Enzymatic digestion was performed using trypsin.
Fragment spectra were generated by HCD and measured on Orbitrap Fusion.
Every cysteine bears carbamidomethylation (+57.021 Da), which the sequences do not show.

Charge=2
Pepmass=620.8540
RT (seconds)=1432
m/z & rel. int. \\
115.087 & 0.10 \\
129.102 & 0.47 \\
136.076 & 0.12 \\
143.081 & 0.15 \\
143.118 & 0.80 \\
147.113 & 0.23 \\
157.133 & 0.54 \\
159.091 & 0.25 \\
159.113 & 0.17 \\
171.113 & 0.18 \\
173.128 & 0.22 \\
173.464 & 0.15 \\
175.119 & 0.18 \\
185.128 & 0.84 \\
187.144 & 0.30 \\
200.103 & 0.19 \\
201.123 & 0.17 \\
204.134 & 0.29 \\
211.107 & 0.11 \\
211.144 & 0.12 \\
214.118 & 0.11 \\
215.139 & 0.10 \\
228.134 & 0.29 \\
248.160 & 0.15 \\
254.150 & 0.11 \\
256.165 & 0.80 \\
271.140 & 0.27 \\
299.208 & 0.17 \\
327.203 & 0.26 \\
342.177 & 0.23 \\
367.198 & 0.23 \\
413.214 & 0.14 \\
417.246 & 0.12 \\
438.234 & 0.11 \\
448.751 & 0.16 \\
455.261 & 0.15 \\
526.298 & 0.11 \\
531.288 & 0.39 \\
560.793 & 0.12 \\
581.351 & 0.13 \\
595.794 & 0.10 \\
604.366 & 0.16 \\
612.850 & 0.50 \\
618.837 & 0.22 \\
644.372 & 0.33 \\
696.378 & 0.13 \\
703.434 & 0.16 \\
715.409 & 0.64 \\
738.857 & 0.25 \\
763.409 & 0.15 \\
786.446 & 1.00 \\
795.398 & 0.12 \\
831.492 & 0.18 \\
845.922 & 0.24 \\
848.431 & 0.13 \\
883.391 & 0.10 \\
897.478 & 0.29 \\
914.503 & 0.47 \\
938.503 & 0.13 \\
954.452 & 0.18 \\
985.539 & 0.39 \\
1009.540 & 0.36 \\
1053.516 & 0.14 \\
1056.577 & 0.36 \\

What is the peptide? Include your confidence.
* LAAAQAAIAQKNA - 0.99

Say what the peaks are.
- 115.09: internal-AA-CO
- 143.08: internal-AA
- 157.13: a2
- 185.13: b2
- 200.10: internal-AQ
- 214.12: internal-AAA
- 256.17: b3
- 271.14: internal-AAQ
- 299.21: a4
- 327.20: b4
- 342.18: internal-AAAQ
- 438.23: b5-NH3
- 455.26: b5
- 526.30: b6
- 531.29: y5
- 644.37: y6
- 715.41: y7
- 786.45: y8
- 897.48: y9-NH3
- 914.50: y9
- 985.54: y10
- 1056.58: y11